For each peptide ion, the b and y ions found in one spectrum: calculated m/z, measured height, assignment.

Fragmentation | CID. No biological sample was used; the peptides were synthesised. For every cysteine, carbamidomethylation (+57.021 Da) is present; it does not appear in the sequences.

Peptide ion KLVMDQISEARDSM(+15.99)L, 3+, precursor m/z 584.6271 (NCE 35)
<pre>
* 171.131 1 b3^2+
* 242.186 2 b2
* 279.137 16 y2
* 294.165 1 b5^2+
* 319.152 2 y5^2+
* 341.255 13 b3
* 354.671 3 y6^2+
* 358.194 7 b6^2+
* 366.169 10 y3
* 414.736 25 b7^2+
* 419.192 6 y7^2+
* 458.252 64 b8^2+
* 462.708 65 y8^2+
* 472.295 14 b4
* 481.196 16 y4
* 519.250 19 y9^2+
* 522.773 25 b9^2+
* 558.292 26 b10^2+
* 587.322 1 b5
* 636.342 77 b11^2+
* 637.297 42 y5
* 640.793 5 y11^2+
* 693.856 62 b12^2+
* 706.313 15 y12^2+
* 708.334 54 y6
* 715.381 69 b6
* 737.372 124 b13^2+
* 755.847 7 y13^2+
* 810.890 999 b14^2+
* 828.465 53 b7
* 837.377 41 y7
* 915.497 9 b8
* 924.409 66 y8
* 1037.493 6 y9
* 1044.539 4 b9
* 1115.577 1 b10
</pre>

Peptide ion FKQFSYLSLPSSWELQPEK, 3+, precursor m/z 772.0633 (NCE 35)
<pre>
* 251.137 6 y4^2+
* 276.152 30 b4^2+
* 276.155 30 y2
* 276.171 30 b2
* 319.668 3 b5^2+
* 372.200 3 y6^2+
* 373.208 280 y3
* 401.200 2 b6^2+
* 404.229 6 b3
* 457.742 7 b7^2+
* 465.240 26 y7^2+
* 501.258 122 b8^2+
* 501.267 122 y4
* 551.298 18 b4
* 552.272 17 y9^2+
* 557.800 59 b9^2+
* 600.798 999 y10^2+
* 606.327 36 b10^2+
* 614.351 117 y5
* 638.330 22 b5
* 649.843 21 b11^2+
* 657.340 105 y11^2+
* 693.359 50 b12^2+
* 700.856 68 y12^2+
* 743.393 176 y6
* 801.393 45 b6
* 838.930 21 y14^2+
* 882.446 26 y15^2+
* 907.462 127 b15^2+
* 914.477 90 b7
* 929.473 113 y7
* 955.980 7 y16^2+
* 1001.509 91 b8
* 1016.505 71 y8
* 1020.010 26 y17^2+
* 1020.017 26 b17^2+
* 1084.057 11 y18^2+
* 1103.537 73 y9
* 1114.593 464 b9
* 1200.589 515 y10
* 1211.646 5 b10
* 1298.678 6 b11
* 1313.674 20 y11
* 1385.710 7 b12
* 1400.706 23 y12
* 1571.789 1 b13
* 1813.916 3 b15
</pre>

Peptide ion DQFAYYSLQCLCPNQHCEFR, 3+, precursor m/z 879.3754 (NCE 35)
<pre>
* 306.134 20 y4^2+
* 322.187 46 y2
* 391.161 441 b3
* 451.230 41 y3
* 462.198 439 b4
* 495.714 18 y7^2+
* 544.241 956 y8^2+
* 611.261 85 y4
* 624.256 999 y9^2+
* 625.262 709 b5
* 680.798 96 y10^2+
* 748.320 203 y5
* 760.813 793 y11^2+
* 788.325 531 b6
* 824.843 787 y12^2+
* 988.441 181 b8
* 990.421 81 y7
* 1093.448 26 b17^2+
* 1116.500 140 b9
* 1157.969 70 b18^2+
* 1231.504 54 b19^2+
* 1247.504 57 y9
* 1261.046 28 y19^2+
* 1276.530 47 b10
* 1389.614 240 b11
* 1549.645 95 b12
* 1648.678 20 y12
</pre>

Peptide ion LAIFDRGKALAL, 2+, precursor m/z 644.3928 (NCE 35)
<pre>
* 185.128 45 b2
* 203.139 42 y2
* 298.213 64 b3
* 316.223 45 y3
* 364.742 10 y7^2+
* 387.219 28 b7^2+
* 387.260 28 y4
* 422.256 22 y8^2+
* 445.281 54 b4
* 451.266 83 b8^2+
* 486.785 282 b9^2+
* 495.790 128 y9^2+
* 515.355 99 y5
* 543.327 404 b10^2+
* 552.332 438 y10^2+
* 560.308 120 b5
* 572.377 47 y6
* 578.846 999 b11^2+
* 587.851 463 y11^2+
* 716.409 87 b6
* 728.478 255 y7
* 773.430 118 b7
* 843.505 156 y8
* 901.525 466 b8
* 972.562 459 b9
* 990.573 188 y9
* 1085.647 88 b10
* 1103.657 41 y10
* 1156.684 38 b11
* 1174.694 11 y11
</pre>

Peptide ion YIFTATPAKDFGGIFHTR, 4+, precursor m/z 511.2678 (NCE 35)
<pre>
* 175.119 1 y1
* 187.436 1 y4^3+
* 207.116 1 y3^2+
* 225.131 1 y5^3+
* 244.138 1 y6^3+
* 263.145 1 y7^3+
* 276.167 2 y2
* 277.155 66 b2
* 280.651 4 y4^2+
* 312.168 1 y8^3+
* 337.193 3 y5^2+
* 350.510 1 y9^3+
* 393.209 1 y10^3+
* 394.214 3 y7^2+
* 413.226 4 y3
* 424.223 7 b3
* 449.239 14 y12^3+
* 467.748 15 y8^2+
* 497.274 6 b9^2+
* 506.600 1 y14^3+
* 525.262 4 y9^2+
* 525.271 4 b4
* 554.787 1 b10^2+
* 560.294 8 y4
* 589.635 999 b16^3+
* 596.308 2 b5
* 623.317 1 b17^3+
* 624.828 5 y11^2+
* 627.000 8 y17^3+
* 673.354 19 y12^2+
* 673.378 19 y5
* 685.343 2 b13^2+
* 697.356 1 b6
* 723.878 6 y13^2+
* 730.399 1 y6
* 741.885 1 b14^2+
* 759.397 14 y14^2+
* 787.421 1 y7
* 794.408 1 b7
* 809.920 3 y15^2+
* 815.419 1 b15^2+
* 865.445 1 b8
* 883.455 1 y16^2+
* 883.949 1 b16^2+
* 934.473 1 b17^2+
* 934.489 1 y8
* 993.540 1 b9
* 1049.516 1 y9
* 1108.567 1 b10
* 1369.679 1 b13
</pre>

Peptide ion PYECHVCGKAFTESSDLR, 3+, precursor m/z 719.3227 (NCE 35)
<pre>
* 261.123 42 b2
* 288.203 252 y2
* 289.151 30 y5^2+
* 344.131 15 b5^2+
* 390.166 50 b3
* 393.666 16 b6^2+
* 403.230 20 y3
* 404.196 14 y7^2+
* 473.681 30 b7^2+
* 490.262 40 y4
* 502.192 31 b8^2+
* 513.249 25 y9^2+
* 550.197 63 b4
* 566.239 92 b9^2+
* 577.294 111 y5
* 577.296 111 y10^2+
* 601.758 94 b10^2+
* 605.807 80 y11^2+
* 675.292 385 b11^2+
* 685.822 133 y12^2+
* 687.255 538 b5
* 706.337 223 y6
* 735.356 68 y13^2+
* 786.324 112 b6
* 790.337 104 b13^2+
* 803.886 57 y14^2+
* 807.384 140 y7
* 833.853 66 b14^2+
* 877.369 37 b15^2+
* 883.901 124 y15^2+
* 934.883 999 b16^2+
* 946.355 95 b7
* 948.422 145 y16^2+
* 954.453 132 y8
* 991.425 50 b17^2+
* 1003.376 41 b8
* 1025.490 107 y9
* 1029.954 53 y17^2+
* 1131.471 22 b9
* 1153.585 13 y10
* 1202.508 8 b10
* 1210.606 23 y11
* 1349.577 11 b11
* 1370.637 6 y12
* 1450.624 5 b12
* 1469.705 2 y13
</pre>

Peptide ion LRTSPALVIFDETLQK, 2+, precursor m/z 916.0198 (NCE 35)
<pre>
* 270.192 24 b2
* 275.171 37 y2
* 371.240 23 b3
* 388.255 86 y3
* 419.761 37 b8^2+
* 458.272 73 b4
* 476.303 47 b9^2+
* 489.303 187 y4
* 497.266 8 y8^2+
* 549.837 39 b10^2+
* 555.325 12 b5
* 603.342 11 y10^2+
* 607.351 55 b11^2+
* 618.346 565 y5
* 626.362 125 b6
* 638.861 9 y11^2+
* 671.872 38 b12^2+
* 687.387 26 y12^2+
* 722.396 101 b13^2+
* 730.903 8 y13^2+
* 733.373 187 y6
* 739.446 363 b7
* 778.938 20 b14^2+
* 781.427 28 y14^2+
* 838.515 963 b8
* 842.967 45 b15^2+
* 859.478 41 y15^2+
* 880.441 466 y7
* 951.599 718 b9
* 993.525 447 y8
* 1092.594 195 y9
* 1098.667 358 b10
* 1205.678 76 y10
* 1213.694 999 b11
* 1276.715 20 y11
* 1342.737 386 b12
* 1373.767 98 y12
* 1443.784 201 b13
* 1460.800 49 y13
* 1556.868 484 b14
* 1561.847 97 y14
* 1684.927 183 b15
</pre>

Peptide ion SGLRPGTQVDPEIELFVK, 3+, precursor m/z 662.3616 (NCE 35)
<pre>
* 197.128 6 y3^2+
* 246.181 12 y2
* 256.153 5 b5^2+
* 258.145 25 b3
* 335.188 5 b7^2+
* 393.250 46 y3
* 399.217 127 b8^2+
* 414.246 192 b4
* 448.751 355 b9^2+
* 487.781 999 y8^2+
* 506.265 876 b10^2+
* 506.334 876 y4
* 511.299 22 b5
* 545.295 211 y9^2+
* 554.791 60 b11^2+
* 568.320 99 b6
* 594.829 47 y10^2+
* 619.312 129 b12^2+
* 635.376 120 y5
* 669.368 35 b7
* 675.854 42 b13^2+
* 709.382 22 y12^2+
* 740.376 19 b14^2+
* 748.460 126 y6
* 786.419 128 y14^2+
* 796.918 36 b15^2+
* 797.426 234 b8
* 864.470 60 y15^2+
* 870.452 68 b16^2+
* 877.503 102 y7
* 896.495 180 b9
* 919.986 129 b17^2+
* 921.012 33 y16^2+
* 949.523 15 y17^2+
* 974.556 599 y8
* 1011.522 363 b10
* 1089.583 225 y9
* 1188.651 46 y10
* 1237.617 6 b12
* 1316.710 4 y11
* 1350.701 2 b13
</pre>

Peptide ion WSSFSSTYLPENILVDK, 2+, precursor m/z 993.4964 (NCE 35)
<pre>
* 361.151 32 b3
* 361.208 32 y3
* 464.261 5 y8^2+
* 474.292 56 y4
* 508.219 12 b4
* 587.376 15 y5
* 595.251 32 b5
* 602.335 4 y10^2+
* 682.283 20 b6
* 696.374 9 y12^2+
* 701.419 33 y6
* 783.331 16 b7
* 830.462 18 y7
* 900.457 20 y16^2+
* 927.515 999 y8
* 946.394 56 b8
* 1040.599 438 y9
* 1059.478 112 b9
* 1156.531 7 b10
* 1203.662 197 y10
* 1285.573 6 b11
* 1304.710 95 y11
* 1391.742 122 y12
* 1399.616 8 b12
* 1478.774 84 y13
* 1512.701 20 b13
* 1625.785 28 b14
* 1625.842 28 y14
* 1712.874 12 y15
* 1724.853 27 b15
* 1799.906 1 y16
* 1839.880 16 b16
</pre>

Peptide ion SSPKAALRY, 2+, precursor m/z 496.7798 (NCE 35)
<pre>
* 175.071 9 b2
* 182.081 23 y1
* 236.132 4 b5^2+
* 272.124 1 b3
* 297.174 15 y5^2+
* 328.192 22 b7^2+
* 338.182 16 y2
* 361.221 41 y6^2+
* 400.219 20 b4
* 406.243 81 b8^2+
* 409.748 999 y7^2+
* 451.266 36 y3
* 453.264 52 y8^2+
* 522.303 102 y4
* 542.293 7 b6
* 593.341 430 y5
* 655.377 8 b7
* 721.436 44 y6
* 811.478 11 b8
* 818.488 57 y7
</pre>

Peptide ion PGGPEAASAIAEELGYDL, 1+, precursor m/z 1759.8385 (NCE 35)
<pre>
* 509.235 207 b6
* 580.273 435 b7
* 580.298 435 y5
* 667.305 169 b8
* 709.340 91 y6
* 738.342 397 b9
* 838.383 102 y7
* 851.426 999 b10
* 909.420 88 y8
* 922.463 460 b11
* 1022.504 75 y9
* 1051.505 737 b12
* 1093.541 86 y10
* 1180.548 940 b13
* 1180.573 940 y11
* 1251.610 14 y12
* 1293.632 699 b14
* 1322.647 24 y13
* 1350.654 176 b15
* 1451.690 19 y14
* 1513.717 377 b16
* 1548.743 45 y15
* 1605.764 84 y16
* 1628.744 682 b17
* 1662.786 19 y17
</pre>

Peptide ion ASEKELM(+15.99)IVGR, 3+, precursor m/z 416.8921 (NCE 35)
<pre>
* 159.076 111 b2
* 166.108 9 y3^2+
* 175.119 8 y1
* 222.650 35 y4^2+
* 232.140 161 y2
* 273.132 1 b5^2+
* 288.119 13 b3
* 296.168 90 y5^2+
* 329.674 17 b6^2+
* 331.209 328 y3
* 352.710 44 y6^2+
* 403.192 546 b7^2+
* 416.214 1 b4
* 417.231 1 y7^2+
* 444.293 501 y4
* 459.734 140 b8^2+
* 481.279 128 y8^2+
* 509.268 69 b9^2+
* 537.779 84 b10^2+
* 545.800 999 y9^2+
* 589.316 345 y10^2+
* 591.328 32 y5
* 658.341 67 b6
* 704.412 3 y6
* 805.376 98 b7
* 833.455 6 y7
* 918.460 26 b8
</pre>